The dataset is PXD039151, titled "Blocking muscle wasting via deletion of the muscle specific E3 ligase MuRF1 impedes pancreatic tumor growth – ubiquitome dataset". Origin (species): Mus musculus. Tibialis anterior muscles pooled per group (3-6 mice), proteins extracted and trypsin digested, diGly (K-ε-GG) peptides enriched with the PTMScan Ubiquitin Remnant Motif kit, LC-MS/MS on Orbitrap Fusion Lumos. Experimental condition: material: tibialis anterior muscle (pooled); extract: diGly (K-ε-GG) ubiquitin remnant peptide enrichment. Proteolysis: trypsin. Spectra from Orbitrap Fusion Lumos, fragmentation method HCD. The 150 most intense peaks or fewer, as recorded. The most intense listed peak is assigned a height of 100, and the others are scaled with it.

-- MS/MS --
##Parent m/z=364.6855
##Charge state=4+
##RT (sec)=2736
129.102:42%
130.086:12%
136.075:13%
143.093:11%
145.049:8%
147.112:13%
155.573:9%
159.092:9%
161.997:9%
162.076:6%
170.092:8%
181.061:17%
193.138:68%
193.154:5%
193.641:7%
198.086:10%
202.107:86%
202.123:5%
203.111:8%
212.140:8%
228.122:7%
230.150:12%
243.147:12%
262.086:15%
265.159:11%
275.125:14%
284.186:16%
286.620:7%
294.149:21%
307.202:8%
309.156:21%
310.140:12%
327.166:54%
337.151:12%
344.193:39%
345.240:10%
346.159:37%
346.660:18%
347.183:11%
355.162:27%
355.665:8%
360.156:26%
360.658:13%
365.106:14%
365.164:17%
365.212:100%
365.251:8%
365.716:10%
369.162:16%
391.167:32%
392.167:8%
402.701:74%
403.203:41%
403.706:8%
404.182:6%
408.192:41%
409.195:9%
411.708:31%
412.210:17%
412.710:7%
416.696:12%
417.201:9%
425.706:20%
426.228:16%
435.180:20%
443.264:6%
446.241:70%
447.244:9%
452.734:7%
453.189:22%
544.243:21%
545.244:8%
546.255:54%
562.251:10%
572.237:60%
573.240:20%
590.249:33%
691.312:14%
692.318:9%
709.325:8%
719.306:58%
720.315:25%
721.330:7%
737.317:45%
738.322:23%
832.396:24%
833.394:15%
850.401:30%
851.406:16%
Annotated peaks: 147.112 y1 | 294.149 y2 | 408.192 y3 | 453.189 b3 | 590.249 b4 | 737.317 b5 | 369.162 b5^2 | 850.401 b6 | 425.706 b6^2 | 129.102 y1-H2O | 130.086 y1-NH3 | 230.150 y2-CH4SO | 344.193 y3-CH4SO | 391.167 y3-NH3 | 443.264 y4-CH4SO | 435.180 b3-H2O | 572.237 b4-H2O | 286.620 b4-H2O^2 | 719.306 b5-H2O | 360.156 b5-H2O^2 | 832.396 b6-H2O | 416.696 b6-H2O^2 | 562.251 a4 | 709.325 a5 | 159.092 Imm-W | 360.658 b5-H2O^2 13C | 392.167 y3-NH3 13C | 409.195 y3 13C | 417.201 b6-H2O^2 13C | 573.240 b4-H2O 13C | 720.315 b5-H2O 13C | 738.322 b5 13C | 833.394 b6-H2O 13C | 851.406 b6 13C
Peptide: EWHHFLVVNM[Oxidation]K
Confidence: confident
Modified residues: oxidation on M10; Molecular formula: C68H98N18O16S; Precursor mass error: +0.0 ppm; Bond coverage: 7 of 10; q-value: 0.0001